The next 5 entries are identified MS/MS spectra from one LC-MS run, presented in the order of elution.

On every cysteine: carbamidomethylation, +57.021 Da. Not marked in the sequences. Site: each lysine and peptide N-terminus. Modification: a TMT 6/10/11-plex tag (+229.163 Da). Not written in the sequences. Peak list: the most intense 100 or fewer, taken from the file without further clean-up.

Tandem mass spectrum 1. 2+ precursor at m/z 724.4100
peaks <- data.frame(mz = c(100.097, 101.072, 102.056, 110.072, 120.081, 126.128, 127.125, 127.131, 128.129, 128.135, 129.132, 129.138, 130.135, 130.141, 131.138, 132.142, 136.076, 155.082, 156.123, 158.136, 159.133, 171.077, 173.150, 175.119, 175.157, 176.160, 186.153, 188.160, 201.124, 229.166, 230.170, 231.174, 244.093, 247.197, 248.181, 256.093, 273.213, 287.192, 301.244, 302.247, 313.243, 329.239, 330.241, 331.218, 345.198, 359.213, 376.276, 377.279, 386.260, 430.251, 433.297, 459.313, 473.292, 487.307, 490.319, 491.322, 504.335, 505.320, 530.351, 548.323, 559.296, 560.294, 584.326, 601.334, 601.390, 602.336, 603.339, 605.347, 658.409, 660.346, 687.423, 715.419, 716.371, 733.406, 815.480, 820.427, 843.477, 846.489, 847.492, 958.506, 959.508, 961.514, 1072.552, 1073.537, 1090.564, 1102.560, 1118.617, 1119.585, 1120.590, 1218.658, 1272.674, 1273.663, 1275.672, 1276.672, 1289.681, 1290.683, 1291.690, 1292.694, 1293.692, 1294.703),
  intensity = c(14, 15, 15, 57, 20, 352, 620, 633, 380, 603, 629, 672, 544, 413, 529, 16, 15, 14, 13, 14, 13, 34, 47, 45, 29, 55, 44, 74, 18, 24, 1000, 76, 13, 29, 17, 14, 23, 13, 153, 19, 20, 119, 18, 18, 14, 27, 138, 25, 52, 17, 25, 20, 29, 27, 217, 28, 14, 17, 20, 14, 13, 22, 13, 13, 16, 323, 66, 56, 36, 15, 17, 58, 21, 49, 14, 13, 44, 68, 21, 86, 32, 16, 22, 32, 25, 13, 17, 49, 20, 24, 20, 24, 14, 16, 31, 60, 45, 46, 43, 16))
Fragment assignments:
| m/z | ion |
|---|---|
| 101.072 | Q immonium |
| 126.128 | reporter ion |
| 127.125 | reporter ion |
| 127.131 | reporter ion |
| 128.129 | reporter ion |
| 128.135 | reporter ion |
| 129.132 | reporter ion |
| 129.138 | reporter ion |
| 130.135 | reporter ion |
| 130.141 | reporter ion |
| 131.138 | reporter ion |
| 132.142 | reporter ion 13C |
| 230.170 | whole tag |
| 231.174 | whole tag 13C |
| 301.244 | a1 |
| 302.247 | a1 13C |
| 329.239 | b1 |
| 330.241 | b1 13C |
| 376.276 | y1 |
| 377.279 | y1 13C |
| 386.260 | b2 |
| 459.313 | a3 |
| 473.292 | y2-NH3 |
| 487.307 | b3 |
| 490.319 | y2 |
| 491.322 | y2 13C |
| 560.294 | y8++ |
| 584.326 | b4-H2O |
| 602.336 | b4 |
| 603.339 | b4 13C |
| 605.347 | y3 |
| 687.423 | a5 |
| 715.419 | b5 |
| 733.406 | y4 |
| 815.480 | a6 |
| 843.477 | b6 |
| 846.489 | y5 |
| 847.492 | y5 13C |
| 958.506 | b7 |
| 959.508 | b7 13C |
| 961.514 | y6 |
| 1072.552 | b8 |
| 1102.560 | y8-NH3 |
| 1119.585 | y8 |
| 1120.590 | y8 13C |
Sequence: VGTDIQDNK
Match confidence: 90%
Elemental formula: C56[13C]8H108N14[15N]2O21
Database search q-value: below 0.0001

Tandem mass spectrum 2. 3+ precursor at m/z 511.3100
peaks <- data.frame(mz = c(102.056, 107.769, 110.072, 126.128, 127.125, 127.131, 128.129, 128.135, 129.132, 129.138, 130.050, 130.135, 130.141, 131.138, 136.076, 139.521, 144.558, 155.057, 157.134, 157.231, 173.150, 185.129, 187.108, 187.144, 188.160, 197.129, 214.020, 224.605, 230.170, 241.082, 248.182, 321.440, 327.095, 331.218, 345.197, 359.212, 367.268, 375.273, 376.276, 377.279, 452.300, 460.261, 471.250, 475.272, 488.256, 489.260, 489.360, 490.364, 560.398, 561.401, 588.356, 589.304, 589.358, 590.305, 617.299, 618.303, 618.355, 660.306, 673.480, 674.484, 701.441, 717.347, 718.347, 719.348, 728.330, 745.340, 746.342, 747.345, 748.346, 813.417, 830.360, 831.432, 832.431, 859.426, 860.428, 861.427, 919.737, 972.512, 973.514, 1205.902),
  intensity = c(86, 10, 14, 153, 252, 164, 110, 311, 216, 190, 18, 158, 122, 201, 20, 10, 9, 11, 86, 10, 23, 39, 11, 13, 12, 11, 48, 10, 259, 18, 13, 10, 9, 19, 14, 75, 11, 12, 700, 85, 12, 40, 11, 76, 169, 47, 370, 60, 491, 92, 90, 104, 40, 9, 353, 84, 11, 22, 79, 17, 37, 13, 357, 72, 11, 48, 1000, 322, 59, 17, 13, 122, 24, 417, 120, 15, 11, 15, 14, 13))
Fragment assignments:
| m/z | ion |
|---|---|
| 102.056 | E immonium |
| 126.128 | reporter ion |
| 127.125 | reporter ion |
| 127.131 | reporter ion |
| 128.129 | reporter ion |
| 128.135 | reporter ion |
| 129.132 | reporter ion |
| 129.138 | reporter ion |
| 130.135 | reporter ion |
| 130.141 | reporter ion |
| 131.138 | reporter ion |
| 157.134 | int(IA-CO) |
| 185.129 | int(IA) |
| 230.170 | whole tag |
| 331.218 | a1 |
| 359.212 | b1 |
| 376.276 | y1 |
| 377.279 | y1 13C |
| 460.261 | a2 |
| 488.256 | b2 |
| 489.260 | b2 13C |
| 489.360 | y2 |
| 490.364 | y2 13C |
| 560.398 | y3 |
| 561.401 | y3 13C |
| 589.304 | a3 |
| 590.305 | a3 13C |
| 617.299 | b3 |
| 618.303 | b3 13C |
| 673.480 | y4 |
| 674.484 | y4 13C |
| 718.347 | a4 |
| 719.348 | a4 13C |
| 728.330 | b4-H2O |
| 746.342 | b4 |
| 747.345 | b4 13C |
| 748.346 | b4 13C2 |
| 831.432 | a5 |
| 832.431 | a5 13C |
| 859.426 | b5 |
| 860.428 | b5 13C |
| 861.427 | b5 13C2 |
| 972.512 | b6 |
| 973.514 | b6 13C |
Sequence: EEEELIALK
Match confidence: 90%
Elemental formula: C63[13C]8H120N12[15N]2O22
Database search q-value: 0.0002

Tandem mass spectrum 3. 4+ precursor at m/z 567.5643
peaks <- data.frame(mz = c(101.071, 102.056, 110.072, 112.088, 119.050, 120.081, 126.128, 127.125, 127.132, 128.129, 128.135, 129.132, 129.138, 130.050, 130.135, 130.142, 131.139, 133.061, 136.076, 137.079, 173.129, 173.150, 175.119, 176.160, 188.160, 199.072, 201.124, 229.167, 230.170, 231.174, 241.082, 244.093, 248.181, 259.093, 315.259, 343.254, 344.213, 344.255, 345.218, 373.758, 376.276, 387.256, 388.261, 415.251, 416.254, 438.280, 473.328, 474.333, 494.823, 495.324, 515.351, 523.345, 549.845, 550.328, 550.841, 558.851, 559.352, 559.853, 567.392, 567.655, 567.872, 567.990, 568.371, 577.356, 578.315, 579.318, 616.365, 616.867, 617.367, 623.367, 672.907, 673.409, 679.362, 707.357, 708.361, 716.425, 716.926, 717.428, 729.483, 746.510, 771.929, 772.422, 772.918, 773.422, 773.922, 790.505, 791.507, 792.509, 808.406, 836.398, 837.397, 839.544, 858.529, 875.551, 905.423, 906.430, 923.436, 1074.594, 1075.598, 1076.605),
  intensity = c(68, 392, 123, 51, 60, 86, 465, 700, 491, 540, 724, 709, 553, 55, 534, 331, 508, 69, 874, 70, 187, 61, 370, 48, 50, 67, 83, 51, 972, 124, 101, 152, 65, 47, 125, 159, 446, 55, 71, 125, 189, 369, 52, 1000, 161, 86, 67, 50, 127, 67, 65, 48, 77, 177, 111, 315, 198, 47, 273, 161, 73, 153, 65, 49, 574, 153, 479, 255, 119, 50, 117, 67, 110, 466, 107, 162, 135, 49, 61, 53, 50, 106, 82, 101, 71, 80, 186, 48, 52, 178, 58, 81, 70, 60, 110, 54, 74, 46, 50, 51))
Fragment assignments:
| m/z | ion |
|---|---|
| 101.071 | Q immonium |
| 102.056 | E immonium |
| 112.088 | R-NH3 immonium |
| 126.128 | reporter ion |
| 127.125 | reporter ion |
| 127.132 | reporter ion |
| 128.129 | reporter ion |
| 128.135 | reporter ion |
| 129.132 | reporter ion |
| 129.138 | reporter ion |
| 130.135 | reporter ion |
| 130.142 | reporter ion |
| 131.139 | reporter ion |
| 136.076 | Y immonium |
| 137.079 | Y immonium 13C |
| 173.129 | int(SL-CO) |
| 175.119 | y1 |
| 201.124 | int(SL) |
| 230.170 | whole tag |
| 231.174 | whole tag 13C |
| 241.082 | int(EE-H2O) |
| 244.093 | int(DQ) |
| 259.093 | int(EE) |
| 344.213 | b1 |
| 345.218 | b1 13C |
| 373.758 | y4++ |
| 387.256 | a2 |
| 388.261 | a2 13C |
| 415.251 | b2 |
| 416.254 | b2 13C |
| 438.280 | y5++ |
| 494.823 | y6++ |
| 495.324 | y6++ 13C |
| 515.351 | y2-NH3 |
| 549.845 | y7-H2O++ |
| 558.851 | y7++ |
| 559.352 | y7++ 13C |
| 559.853 | y7++ 13C2 |
| 578.315 | b3 |
| 579.318 | b3 13C |
| 616.365 | y8++ |
| 616.867 | y8++ 13C |
| 617.367 | y8++ 13C2 |
| 672.907 | y9++ |
| 673.409 | y9++ 13C |
| 679.362 | a4 |
| 707.357 | b4 |
| 708.361 | b4 13C |
| 716.425 | y10++ |
| 716.926 | y10++ 13C |
| 717.428 | y10++ 13C2 |
| 729.483 | y4-NH3 |
| 746.510 | y4 |
| 808.406 | a5 |
| 836.398 | b5 |
| 837.397 | b5 13C |
| 858.529 | y5-NH3 |
| 875.551 | y5 |
| 905.423 | b6-H2O |
| 906.430 | b6-H2O 13C |
| 923.436 | b6 |
Sequence: NAYEESLDQLETLKR
Match confidence: 99%
Elemental formula: C93[13C]8H165N23[15N]2O33
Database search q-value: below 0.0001

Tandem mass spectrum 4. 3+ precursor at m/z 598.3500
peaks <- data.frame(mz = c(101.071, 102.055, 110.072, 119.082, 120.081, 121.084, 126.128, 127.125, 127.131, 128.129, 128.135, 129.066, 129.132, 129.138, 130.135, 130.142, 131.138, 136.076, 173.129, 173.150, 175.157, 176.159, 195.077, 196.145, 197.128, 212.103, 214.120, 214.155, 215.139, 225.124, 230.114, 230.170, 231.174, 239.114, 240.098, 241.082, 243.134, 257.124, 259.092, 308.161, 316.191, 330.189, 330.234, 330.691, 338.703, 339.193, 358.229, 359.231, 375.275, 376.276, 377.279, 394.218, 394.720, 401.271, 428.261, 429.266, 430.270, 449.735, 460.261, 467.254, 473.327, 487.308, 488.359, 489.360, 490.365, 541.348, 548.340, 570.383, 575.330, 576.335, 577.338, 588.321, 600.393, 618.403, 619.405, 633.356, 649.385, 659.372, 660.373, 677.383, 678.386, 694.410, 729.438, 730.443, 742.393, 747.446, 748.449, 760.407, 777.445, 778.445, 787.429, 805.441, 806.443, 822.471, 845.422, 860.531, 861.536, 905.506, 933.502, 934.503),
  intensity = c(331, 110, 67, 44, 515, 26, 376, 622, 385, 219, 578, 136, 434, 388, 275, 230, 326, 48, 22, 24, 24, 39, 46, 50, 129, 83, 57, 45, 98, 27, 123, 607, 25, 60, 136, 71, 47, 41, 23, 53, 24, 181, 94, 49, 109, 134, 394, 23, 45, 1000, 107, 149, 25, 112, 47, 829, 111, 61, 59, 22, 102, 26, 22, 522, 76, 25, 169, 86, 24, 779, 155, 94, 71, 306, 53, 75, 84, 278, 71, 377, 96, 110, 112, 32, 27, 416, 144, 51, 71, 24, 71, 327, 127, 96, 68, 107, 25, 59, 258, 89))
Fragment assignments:
| m/z | ion |
|---|---|
| 101.071 | Q immonium |
| 102.055 | E immonium |
| 120.081 | F immonium |
| 121.084 | F immonium 13C |
| 126.128 | reporter ion |
| 127.125 | reporter ion |
| 127.131 | reporter ion |
| 128.129 | reporter ion |
| 128.135 | reporter ion |
| 129.132 | reporter ion |
| 129.138 | reporter ion |
| 130.135 | reporter ion |
| 130.142 | reporter ion |
| 131.138 | reporter ion |
| 212.103 | int(TQ-H2O) |
| 215.139 | int(IE-CO) |
| 225.124 | int(IE-H2O) |
| 230.114 | int(TQ) |
| 230.170 | whole tag |
| 231.174 | whole tag 13C |
| 241.082 | int(EE-H2O) |
| 243.134 | int(IE) |
| 257.124 | int(QQ) |
| 259.092 | int(EE) |
| 330.234 | a1 |
| 358.229 | b1 |
| 359.231 | b1 13C |
| 376.276 | y1 |
| 377.279 | y1 13C |
| 401.271 | a2 |
| 429.266 | b2 |
| 430.270 | b2 13C |
| 489.360 | y2 |
| 490.365 | y2 13C |
| 548.340 | a3 |
| 576.335 | b3 |
| 577.338 | b3 13C |
| 600.393 | y3-H2O |
| 618.403 | y3 |
| 619.405 | y3 13C |
| 649.385 | a4 |
| 659.372 | b4-H2O |
| 660.373 | b4-H2O 13C |
| 677.383 | b4 |
| 678.386 | b4 13C |
| 729.438 | y4-H2O |
| 730.443 | y4-H2O 13C |
| 747.446 | y4 |
| 748.449 | y4 13C |
| 777.445 | a5 |
| 778.445 | a5 13C |
| 787.429 | b5-H2O |
| 805.441 | b5 |
| 806.443 | b5 13C |
| 860.531 | y5 |
| 861.536 | y5 13C |
| 905.506 | a6 |
| 933.502 | b6 |
| 934.503 | b6 13C |
Sequence: QAFTQQIEELK
Match confidence: 99%
Elemental formula: C75[13C]8H135N17[15N]2O24
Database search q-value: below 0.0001

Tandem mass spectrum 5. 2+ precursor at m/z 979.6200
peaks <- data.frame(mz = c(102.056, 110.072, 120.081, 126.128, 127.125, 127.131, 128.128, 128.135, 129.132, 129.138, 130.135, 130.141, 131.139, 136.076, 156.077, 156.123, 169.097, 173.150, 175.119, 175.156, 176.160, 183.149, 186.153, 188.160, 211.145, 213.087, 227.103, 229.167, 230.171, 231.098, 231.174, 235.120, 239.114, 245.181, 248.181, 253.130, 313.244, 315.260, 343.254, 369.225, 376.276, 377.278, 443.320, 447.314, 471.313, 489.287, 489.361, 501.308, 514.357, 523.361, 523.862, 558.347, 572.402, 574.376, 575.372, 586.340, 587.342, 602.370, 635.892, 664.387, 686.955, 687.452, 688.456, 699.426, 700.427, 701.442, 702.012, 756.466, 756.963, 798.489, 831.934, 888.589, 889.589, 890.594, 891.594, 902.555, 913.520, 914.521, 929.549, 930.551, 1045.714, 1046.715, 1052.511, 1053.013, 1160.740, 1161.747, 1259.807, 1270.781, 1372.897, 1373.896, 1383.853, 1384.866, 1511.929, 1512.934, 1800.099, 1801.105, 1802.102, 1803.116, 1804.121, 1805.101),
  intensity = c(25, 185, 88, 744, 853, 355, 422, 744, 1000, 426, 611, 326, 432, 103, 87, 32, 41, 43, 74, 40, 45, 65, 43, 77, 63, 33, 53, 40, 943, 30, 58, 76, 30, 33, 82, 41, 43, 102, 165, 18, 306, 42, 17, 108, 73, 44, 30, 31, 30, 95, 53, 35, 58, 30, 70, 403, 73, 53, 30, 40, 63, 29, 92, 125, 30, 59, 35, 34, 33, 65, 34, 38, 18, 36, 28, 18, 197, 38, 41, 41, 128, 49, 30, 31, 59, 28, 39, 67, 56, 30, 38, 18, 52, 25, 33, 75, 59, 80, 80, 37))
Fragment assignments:
| m/z | ion |
|---|---|
| 126.128 | reporter ion |
| 127.125 | reporter ion |
| 127.131 | reporter ion |
| 128.128 | reporter ion |
| 128.135 | reporter ion |
| 129.132 | reporter ion |
| 129.138 | reporter ion |
| 130.135 | reporter ion |
| 130.141 | reporter ion |
| 131.139 | reporter ion |
| 230.171 | whole tag |
| 231.174 | whole tag 13C |
| 315.260 | a1 |
| 343.254 | b1 |
| 376.276 | y1 |
| 377.278 | y1 13C |
| 443.320 | a2 |
| 447.314 | y2 |
| 471.313 | b2 |
| 523.361 | y5++ |
| 523.862 | y5++ 13C |
| 558.347 | a3 |
| 575.372 | y3 |
| 586.340 | b3 |
| 587.342 | b3 13C |
| 635.892 | b7++ |
| 686.955 | y8++ |
| 687.452 | y8++ 13C |
| 688.456 | y4 |
| 699.426 | b4 |
| 700.427 | b4 13C |
| 756.466 | b9++ |
| 756.963 | b9++ 13C |
| 798.489 | b5 |
| 913.520 | b6 |
| 914.521 | b6 13C |
| 1045.714 | y5 |
| 1046.715 | y5 13C |
| 1160.740 | y6 |
| 1161.747 | y6 13C |
| 1259.807 | y7 |
| 1270.781 | b7 |
| 1372.897 | y8 |
| 1373.896 | y8 13C |
| 1383.853 | b8 |
| 1384.866 | b8 13C |
| 1511.929 | b9 |
| 1512.934 | b9 13C |
Sequence: LQDLVDKLQAK
Match confidence: 99%
Elemental formula: C80[13C]12H159N18[15N]3O24
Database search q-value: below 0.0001

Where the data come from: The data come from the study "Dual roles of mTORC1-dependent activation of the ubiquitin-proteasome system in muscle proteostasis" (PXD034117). Derived from Mus musculus. Experimental condition: material: skeletal muscle. For digestion, trypsin was used. These spectra were measured on Q Exactive HF.